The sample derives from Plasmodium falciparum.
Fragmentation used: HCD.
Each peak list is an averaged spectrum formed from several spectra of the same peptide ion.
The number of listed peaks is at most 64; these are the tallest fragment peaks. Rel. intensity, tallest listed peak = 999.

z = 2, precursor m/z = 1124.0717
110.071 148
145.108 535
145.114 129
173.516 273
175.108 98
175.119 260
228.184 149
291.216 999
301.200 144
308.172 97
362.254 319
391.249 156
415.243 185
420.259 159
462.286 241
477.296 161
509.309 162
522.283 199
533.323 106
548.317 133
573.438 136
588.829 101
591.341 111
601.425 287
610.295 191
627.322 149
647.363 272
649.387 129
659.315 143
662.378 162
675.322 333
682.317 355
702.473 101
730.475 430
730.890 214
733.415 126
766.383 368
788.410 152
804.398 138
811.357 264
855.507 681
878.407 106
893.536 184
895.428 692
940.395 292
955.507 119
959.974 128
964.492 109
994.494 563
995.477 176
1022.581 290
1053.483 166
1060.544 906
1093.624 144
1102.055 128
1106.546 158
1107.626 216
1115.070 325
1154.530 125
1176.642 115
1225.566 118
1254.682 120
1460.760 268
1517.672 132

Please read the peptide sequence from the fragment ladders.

Since the precursor at m/z 1124.0717 has charge 2+, its neutral mass is 2246.129 Da.

The y series goes from the C-terminus, and its starting value is water plus a proton (19.018):
y1 291.216: +272.198 = K(+144.10)
y2 362.254: +71.038 = A
y(n) 522.283: +160.029 = perhaps C + G (order unknown)
y(n) 682.317: +160.034 = perhaps C + G (order unknown)
y(n) 811.357: +129.040 = E
y(n) 940.395: +129.038 = E
y(n) 1053.483: +113.088 = L/I
y(n) 1154.530: +101.047 = T
y(n) 1225.566: +71.036 = A
y(n) 1517.672: +292.106 = perhaps E + Y (order unknown)
Last y -> MH+ (whole peptide): 729.46 = a stretch of undetermined residues

Beginning at a proton (1.007), read the b ions from the N-terminus:
b(n) 601.425: +600.418 = a stretch of undetermined residues
b(n) 730.475: +129.050 = E
b(n) 893.536: +163.061 = Y
b(n) 1022.581: +129.045 = E
b(n) 1093.624: +71.043 = A

These singly charged ions give only part of the sequence: [600.418 Da]EYEATLEE[160.034 Da][160.029 Da]AK(+144.10). L = Leu or Ile.

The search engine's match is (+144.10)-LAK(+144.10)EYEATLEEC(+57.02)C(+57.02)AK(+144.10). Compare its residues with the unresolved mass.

(+144.10)-LAK(+144.10) accounts for the 600.418 gap (calc. 600.420).
C(+57.02) accounts for the 160.034 gap (calc. 160.031).
C(+57.02) accounts for the 160.029 gap (calc. 160.031).
The whole peptide comes to 2246.129 Da, against 2246.129 measured.

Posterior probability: 99%
Ions assigned: 291.216 is y1; 362.254 is y2; 522.283 is y3; 682.317 is y4; 811.357 is y5; 940.395 is y6; 1053.483 is y7; 1154.530 is y8; 1225.566 is y9; 1517.672 is y11; 959.974 is y13 2+; 995.477 is y14 2+; 601.425 is b3; 730.475 is b4; 893.536 is b5; 1022.581 is b6; 1093.624 is b7; 1176.642 is b8-H2O; 588.829 is b8-H2O 2+; 573.438 is a3; 702.473 is a4; 1115.070 is prec-H2O 2+; 145.108 is whole tag